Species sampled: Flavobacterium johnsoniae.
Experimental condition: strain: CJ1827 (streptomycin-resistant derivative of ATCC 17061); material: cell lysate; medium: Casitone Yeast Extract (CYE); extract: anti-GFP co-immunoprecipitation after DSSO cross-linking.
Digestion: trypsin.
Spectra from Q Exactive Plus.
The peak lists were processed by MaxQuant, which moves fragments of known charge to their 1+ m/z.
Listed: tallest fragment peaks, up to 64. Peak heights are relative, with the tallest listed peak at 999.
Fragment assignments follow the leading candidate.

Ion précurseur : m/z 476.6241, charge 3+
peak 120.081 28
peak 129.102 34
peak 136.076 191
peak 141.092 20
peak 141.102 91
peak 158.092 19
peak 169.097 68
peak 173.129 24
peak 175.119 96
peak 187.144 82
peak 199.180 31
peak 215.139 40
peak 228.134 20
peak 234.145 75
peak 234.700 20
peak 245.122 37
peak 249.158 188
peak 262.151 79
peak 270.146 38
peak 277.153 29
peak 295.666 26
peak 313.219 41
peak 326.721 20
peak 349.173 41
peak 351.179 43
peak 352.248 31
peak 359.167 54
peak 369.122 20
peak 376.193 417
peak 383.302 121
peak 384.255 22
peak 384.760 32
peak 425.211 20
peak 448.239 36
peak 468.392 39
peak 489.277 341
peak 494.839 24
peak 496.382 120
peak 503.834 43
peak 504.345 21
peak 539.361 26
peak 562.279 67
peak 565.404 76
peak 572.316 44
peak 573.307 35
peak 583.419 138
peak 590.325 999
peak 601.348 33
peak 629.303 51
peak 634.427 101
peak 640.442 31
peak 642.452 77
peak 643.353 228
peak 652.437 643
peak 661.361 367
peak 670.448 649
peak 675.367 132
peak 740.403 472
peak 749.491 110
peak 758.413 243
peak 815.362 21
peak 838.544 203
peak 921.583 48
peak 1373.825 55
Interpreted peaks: y1 +R = 175.119, y2 +S = 262.151, y12++ = 601.348, y1-NH3 = 158.092, y2-NH3 = 245.122, a2 = 199.180
Sequence: LLEGKVAIITGASR
Probability: 60%